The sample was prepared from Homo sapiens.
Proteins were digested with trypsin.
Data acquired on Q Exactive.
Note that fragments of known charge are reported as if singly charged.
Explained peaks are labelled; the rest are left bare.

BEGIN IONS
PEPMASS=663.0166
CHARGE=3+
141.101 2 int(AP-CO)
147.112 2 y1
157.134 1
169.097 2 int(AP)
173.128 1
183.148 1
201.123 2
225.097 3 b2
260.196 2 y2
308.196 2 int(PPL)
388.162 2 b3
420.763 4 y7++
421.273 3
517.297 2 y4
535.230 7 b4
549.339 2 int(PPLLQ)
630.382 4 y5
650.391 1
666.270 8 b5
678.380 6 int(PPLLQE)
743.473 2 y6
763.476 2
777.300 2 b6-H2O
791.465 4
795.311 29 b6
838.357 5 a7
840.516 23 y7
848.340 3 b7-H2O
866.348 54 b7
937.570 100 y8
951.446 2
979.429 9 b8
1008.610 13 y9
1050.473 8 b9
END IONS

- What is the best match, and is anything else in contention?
  HSYFMEAIAPPLLQELK (0.99)

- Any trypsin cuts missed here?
  No.

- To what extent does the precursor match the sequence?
  The m/z should be 663.0168 in theory, so the error is -0.3 ppm.